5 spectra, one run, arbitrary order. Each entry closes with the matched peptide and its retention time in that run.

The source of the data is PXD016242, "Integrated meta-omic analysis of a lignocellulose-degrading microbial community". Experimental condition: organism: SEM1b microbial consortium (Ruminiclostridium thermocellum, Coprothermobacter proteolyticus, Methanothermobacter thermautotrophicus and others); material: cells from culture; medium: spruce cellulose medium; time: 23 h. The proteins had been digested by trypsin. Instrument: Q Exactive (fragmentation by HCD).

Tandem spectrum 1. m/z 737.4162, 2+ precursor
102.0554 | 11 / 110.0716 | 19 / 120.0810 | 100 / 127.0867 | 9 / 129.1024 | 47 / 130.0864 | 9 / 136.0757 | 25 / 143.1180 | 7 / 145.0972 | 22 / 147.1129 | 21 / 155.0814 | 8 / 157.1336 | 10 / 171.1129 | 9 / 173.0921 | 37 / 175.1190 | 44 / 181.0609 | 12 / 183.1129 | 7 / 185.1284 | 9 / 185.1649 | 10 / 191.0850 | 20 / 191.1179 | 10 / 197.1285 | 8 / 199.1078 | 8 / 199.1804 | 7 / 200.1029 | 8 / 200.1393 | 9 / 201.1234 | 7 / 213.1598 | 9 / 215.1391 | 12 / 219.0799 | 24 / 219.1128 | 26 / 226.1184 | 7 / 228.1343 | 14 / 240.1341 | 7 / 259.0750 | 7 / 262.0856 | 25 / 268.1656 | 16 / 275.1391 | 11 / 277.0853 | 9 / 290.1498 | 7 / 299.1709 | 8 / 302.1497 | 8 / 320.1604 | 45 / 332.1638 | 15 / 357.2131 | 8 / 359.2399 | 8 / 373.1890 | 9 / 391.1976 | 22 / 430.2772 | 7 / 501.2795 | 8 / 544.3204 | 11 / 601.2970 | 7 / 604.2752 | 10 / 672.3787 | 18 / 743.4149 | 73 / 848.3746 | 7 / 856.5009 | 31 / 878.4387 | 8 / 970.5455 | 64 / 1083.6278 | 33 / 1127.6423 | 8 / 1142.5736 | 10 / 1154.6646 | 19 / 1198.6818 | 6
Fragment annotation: y1 +R 175.1190, y3 +AI 359.2399, y4 +A 430.2772, y5 +N 544.3204, y6 +Q 672.3787, y7 +A 743.4149, y8 +I 856.5009, y9 +N 970.5455, y10 +L 1083.6278, y11 +A 1154.6646, b2 +TA 173.0921, b3 +F 320.1604, b4 +A 391.1976, b2-18 155.0814, b3-18 302.1497, b4-18 373.1890, b6-17 601.2970, a2 145.0972, int AL-28 157.1336, int AL 185.1284, int AF-28 191.1179, int AQ 200.1029, int LN-28 200.1393, int AF 219.1128, int LN 228.1343, int AFA 290.1498, int ALN 299.1709, imm. F 120.0810
Likeliest peptide: TAFALNIAQNAAIR
ID confidence: 99%
Eluted at 41.5 min

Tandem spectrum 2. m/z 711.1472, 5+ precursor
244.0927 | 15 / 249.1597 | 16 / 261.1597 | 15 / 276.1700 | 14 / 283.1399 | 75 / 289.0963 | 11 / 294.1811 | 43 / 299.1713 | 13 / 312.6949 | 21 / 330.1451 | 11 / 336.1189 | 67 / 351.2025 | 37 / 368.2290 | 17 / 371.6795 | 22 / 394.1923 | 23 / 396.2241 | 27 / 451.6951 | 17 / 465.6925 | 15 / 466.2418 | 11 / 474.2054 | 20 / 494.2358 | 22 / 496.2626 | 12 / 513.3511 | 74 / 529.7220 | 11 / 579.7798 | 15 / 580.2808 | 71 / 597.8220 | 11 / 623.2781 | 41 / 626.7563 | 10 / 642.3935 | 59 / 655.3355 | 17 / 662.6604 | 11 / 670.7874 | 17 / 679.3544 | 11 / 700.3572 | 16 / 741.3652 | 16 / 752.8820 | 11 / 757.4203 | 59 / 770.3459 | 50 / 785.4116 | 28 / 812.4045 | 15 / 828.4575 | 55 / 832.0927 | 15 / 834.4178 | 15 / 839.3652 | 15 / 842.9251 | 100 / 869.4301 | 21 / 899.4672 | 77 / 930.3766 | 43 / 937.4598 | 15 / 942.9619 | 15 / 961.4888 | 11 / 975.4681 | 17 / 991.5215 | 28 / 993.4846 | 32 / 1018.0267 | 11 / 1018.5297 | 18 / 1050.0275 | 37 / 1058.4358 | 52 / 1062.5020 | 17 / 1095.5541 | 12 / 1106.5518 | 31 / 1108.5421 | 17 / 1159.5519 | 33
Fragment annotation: y4 513.3511, y5 +E 642.3935, y6 +D 757.4203, y7 +A 828.4575, y8 +Y 991.5215, y8^2 496.2626, y9 +D 1106.5518, y14^2 869.4301, y15^2 +F 942.9619, y16^2 +T 993.4846, y16^3 662.6604, y17^2 +L 1050.0275, y17^3 700.3572, y21^3 832.0927, b3 +AGD 244.0927, b5 +IH 494.2358, b6 +E 623.2781, b7 +F 770.3459, b8 +C[Carbamidomethyl] 930.3766, b8^2 465.6925, b9 +Q 1058.4358, b9^2 529.7220, b12^2 +PNA 670.7874, y5-18^2 312.6949, y16-64^2 961.4888, y17-64^2 1018.0267, b11-17^2 626.7563, a5 466.2418, int FK 276.1700, int PNA 283.1399, int C[Carbamidomethyl]Q 289.0963, int NAI 299.1713, int PNAI 396.2241, y17-64^2+i 1018.5297
Likeliest peptide: AGDIHEFC[Carbamidomethyl]QPNAILTFKENLM[Oxidation]DYADEPLRK
ID confidence: 99%
Eluted at 45.8 min

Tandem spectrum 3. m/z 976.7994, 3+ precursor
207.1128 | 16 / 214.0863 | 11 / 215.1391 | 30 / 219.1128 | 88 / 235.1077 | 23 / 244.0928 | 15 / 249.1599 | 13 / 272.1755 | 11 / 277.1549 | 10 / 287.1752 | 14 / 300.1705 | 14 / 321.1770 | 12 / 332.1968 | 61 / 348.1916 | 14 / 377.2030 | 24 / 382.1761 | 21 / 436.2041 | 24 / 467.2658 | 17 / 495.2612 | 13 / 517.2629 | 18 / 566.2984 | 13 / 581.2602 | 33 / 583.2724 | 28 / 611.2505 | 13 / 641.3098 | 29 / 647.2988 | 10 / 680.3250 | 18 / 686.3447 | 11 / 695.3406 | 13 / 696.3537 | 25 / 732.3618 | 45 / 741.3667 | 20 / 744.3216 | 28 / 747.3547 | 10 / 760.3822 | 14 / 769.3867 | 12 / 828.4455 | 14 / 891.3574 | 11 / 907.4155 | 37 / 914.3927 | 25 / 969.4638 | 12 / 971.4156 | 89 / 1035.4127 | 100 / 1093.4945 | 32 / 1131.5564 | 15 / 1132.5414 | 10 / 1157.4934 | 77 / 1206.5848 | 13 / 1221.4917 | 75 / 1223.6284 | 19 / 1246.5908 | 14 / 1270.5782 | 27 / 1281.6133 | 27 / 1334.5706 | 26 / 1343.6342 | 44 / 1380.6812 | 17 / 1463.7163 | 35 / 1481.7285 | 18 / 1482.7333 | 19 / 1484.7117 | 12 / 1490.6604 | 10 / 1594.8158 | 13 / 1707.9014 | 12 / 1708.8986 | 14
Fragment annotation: y3 +TEK 377.2030, y5 +GM[Oxidation] 581.2602, y6 +Y 744.3216, y7 +M[Oxidation] 891.3574, y9 +GS 1035.4127, y10 +W 1221.4917, y10^2 611.2505, y11 +L 1334.5706, b2 +FA 219.1128, b3 +L 332.1968, b4 +Y 495.2612, b5 +A 566.2984, b6 +E 695.3406, b12 1281.6133, b12^2 641.3098, b13 +V 1380.6812, b14 +T 1481.7285, b14^2 741.3667, b15 +I 1594.8158, b16 +L 1707.9014, y5-64 517.2629, y6-64 680.3250, y8-64 914.3927, y9-64 971.4156, y10-64 1157.4934, y11-64 1270.5782, y13-64 1484.7117, b14-18 1463.7163, b14-18^2 732.3618, a4 467.2658, int YA-28 207.1128, int TI 215.1391, int YA 235.1077, int NE 244.0928, int LY-28 249.1599, int LW-28 272.1755, int LY 277.1549, int LW 300.1705, int ALY 348.1916, b14+i 1482.7333, b16+i 1708.8986
Likeliest peptide: FALYAEGTGKNEVTILWGSM[Oxidation]YGM[Oxidation]TEK
ID confidence: 99%
Eluted at 47.1 min

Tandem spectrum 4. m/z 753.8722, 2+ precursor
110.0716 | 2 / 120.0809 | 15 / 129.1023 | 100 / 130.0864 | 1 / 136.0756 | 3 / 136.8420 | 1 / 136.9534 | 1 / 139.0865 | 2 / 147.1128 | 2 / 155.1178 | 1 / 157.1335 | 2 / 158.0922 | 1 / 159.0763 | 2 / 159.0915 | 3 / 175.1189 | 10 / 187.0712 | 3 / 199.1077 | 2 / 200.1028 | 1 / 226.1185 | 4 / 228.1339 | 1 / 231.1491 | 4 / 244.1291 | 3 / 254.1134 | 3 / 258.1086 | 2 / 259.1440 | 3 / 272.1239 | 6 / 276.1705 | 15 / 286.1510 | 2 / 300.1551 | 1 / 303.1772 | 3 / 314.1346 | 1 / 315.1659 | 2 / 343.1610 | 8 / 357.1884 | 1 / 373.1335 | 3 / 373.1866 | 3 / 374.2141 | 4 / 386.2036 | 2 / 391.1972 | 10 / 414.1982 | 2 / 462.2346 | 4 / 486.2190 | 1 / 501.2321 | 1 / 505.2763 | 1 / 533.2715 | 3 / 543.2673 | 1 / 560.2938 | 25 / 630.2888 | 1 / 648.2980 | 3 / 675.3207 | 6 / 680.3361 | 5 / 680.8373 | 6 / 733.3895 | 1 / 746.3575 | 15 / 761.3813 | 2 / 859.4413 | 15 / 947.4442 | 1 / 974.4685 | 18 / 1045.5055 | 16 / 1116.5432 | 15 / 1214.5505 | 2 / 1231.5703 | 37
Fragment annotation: y1 +R 175.1189, y2 +Q 303.1772, y3 +A 374.2141, y4 +W 560.2938, y5 +D 675.3207, y6 +A 746.3575, y7 +I 859.4413, y8 +D 974.4685, y9 +A 1045.5055, y10 +A 1116.5432, y11 +D 1231.5703, y12^2 +K 680.3361, b2 +FK 276.1705, b3 +D 391.1972, b4 +A 462.2346, b5 +A 533.2715, b6 +D 648.2980, b7 +I 761.3813, b9 +AD 947.4442, y1-17 158.0922, y2-17 286.1510, y3-17 357.1884, y4-17 543.2673, y11-17 1214.5505, b2-17 259.1440, b3-18 373.1866, b6-18 630.2888, a5 505.2763, a7 733.3895, int DA-28 159.0763, int DA 187.0712, int AQ 200.1028, int KD 244.1291, int DAA 258.1086, int ADI 300.1551, int KDA 315.1659, int DAAD 373.1335, int KDAA 386.2036, imm. F 120.0809, imm. W 159.0915, y12^2+i 680.8373
Likeliest peptide: FKDAADIADWAQR
ID confidence: 99%
Eluted at 32.1 min

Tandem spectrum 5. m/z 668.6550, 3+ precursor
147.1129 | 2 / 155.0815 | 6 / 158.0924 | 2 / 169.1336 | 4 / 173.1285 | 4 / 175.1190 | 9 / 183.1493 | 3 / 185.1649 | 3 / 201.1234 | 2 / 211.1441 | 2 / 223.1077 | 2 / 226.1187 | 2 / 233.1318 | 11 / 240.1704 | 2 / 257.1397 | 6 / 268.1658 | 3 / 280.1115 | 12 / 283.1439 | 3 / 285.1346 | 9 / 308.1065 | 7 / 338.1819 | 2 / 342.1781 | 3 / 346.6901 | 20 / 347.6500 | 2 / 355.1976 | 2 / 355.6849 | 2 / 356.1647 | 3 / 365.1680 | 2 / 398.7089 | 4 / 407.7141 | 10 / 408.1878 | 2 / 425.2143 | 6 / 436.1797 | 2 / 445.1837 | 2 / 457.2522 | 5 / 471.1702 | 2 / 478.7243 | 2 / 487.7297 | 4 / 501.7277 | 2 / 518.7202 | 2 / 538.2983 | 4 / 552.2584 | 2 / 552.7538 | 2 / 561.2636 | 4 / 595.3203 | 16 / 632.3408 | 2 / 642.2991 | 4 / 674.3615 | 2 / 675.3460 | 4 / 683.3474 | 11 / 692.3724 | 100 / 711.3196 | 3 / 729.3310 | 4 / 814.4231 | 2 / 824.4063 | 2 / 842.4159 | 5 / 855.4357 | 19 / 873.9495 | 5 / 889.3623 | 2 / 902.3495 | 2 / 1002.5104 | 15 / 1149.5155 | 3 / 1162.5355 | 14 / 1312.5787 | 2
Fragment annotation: y1 +R 175.1190, y2 +Y 338.1819, y3 +S 425.2143, y4 +I 538.2983, y5 +G 595.3203, y6 +P 692.3724, y6^2 346.6901, y7 +Y 855.4357, y8 +F 1002.5104, y9 +C[Carbamidomethyl] 1162.5355, b2 +HF 285.1346, b5 +KND 642.2991, b6 +S 729.3310, b6^2 365.1680, b7 +I 842.4159, b8^2 +C[Carbamidomethyl] 501.7277, b9 +F 1149.5155, b10 +Y 1312.5787, y1-17 158.0924, y3-17 408.1878, y6-18 674.3615, y6-17 675.3460, b6-18 711.3196, b6-18^2 356.1647, b7-18 824.4063, a2 257.1397, a7 814.4231, int PG 155.0815, int SI-28 173.1285, int SI 201.1234, int PGI 268.1658, int C[Carbamidomethyl]F-28 280.1115, int C[Carbamidomethyl]F 308.1065, int PGIS 355.1976, int C[Carbamidomethyl]FY 471.1702
Likeliest peptide: HFKNDSIC[Carbamidomethyl]FYPGISYR
ID confidence: 99%
Eluted at 31.9 min